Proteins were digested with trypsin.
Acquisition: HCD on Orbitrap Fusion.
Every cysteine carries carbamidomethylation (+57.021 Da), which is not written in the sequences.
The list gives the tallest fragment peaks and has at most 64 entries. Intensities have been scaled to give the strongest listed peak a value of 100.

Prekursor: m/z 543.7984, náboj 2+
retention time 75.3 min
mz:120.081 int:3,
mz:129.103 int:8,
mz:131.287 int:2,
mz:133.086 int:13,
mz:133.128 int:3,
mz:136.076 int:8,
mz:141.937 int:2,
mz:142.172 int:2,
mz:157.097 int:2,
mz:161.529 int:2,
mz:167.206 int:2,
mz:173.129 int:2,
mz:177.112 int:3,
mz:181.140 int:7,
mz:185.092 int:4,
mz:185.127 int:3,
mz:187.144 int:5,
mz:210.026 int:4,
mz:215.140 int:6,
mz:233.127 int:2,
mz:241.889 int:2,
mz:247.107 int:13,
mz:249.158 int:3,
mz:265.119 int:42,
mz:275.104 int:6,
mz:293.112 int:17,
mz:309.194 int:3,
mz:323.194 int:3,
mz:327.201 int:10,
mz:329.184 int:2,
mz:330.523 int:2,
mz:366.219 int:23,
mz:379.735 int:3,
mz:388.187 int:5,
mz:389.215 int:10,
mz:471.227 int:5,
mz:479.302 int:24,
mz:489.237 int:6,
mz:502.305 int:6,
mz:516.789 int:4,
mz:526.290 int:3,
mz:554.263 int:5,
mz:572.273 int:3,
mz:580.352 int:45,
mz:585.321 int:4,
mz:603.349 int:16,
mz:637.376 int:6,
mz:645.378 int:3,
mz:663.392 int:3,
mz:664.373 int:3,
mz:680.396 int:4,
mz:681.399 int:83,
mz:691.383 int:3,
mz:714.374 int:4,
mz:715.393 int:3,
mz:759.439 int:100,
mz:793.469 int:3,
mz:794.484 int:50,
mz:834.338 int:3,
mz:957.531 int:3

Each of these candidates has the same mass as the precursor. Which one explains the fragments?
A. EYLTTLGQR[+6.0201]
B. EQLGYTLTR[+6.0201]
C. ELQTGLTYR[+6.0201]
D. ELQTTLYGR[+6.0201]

Choice A (EYLTTLGQR[+6.0201]). Ion types: b and y; matched: 9 for A, 2 for B, 2 for C and 2 for D.

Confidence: 99%
Peak assignments:
| m/z | ion |
|---|---|
| 181.140 | y1+ |
| 309.194 | y2+ |
| 366.219 | y3+ |
| 479.302 | y4+ |
| 580.352 | y5+ |
| 681.399 | y6+ |
| 794.484 | y7+ |
| 957.531 | y8+ |
| 293.112 | b2+ |
| 663.392 | y6-H2O+ |
| 664.373 | y6-NH3+ |
| 275.104 | b2-H2O+ |
| 388.187 | b3-H2O+ |
| 489.237 | b4-H2O+ |
| 265.119 | a2+ |
| 187.144 | int(LT-CO) |
| 215.140 | int(LT) |
| 136.076 | imm(Y) |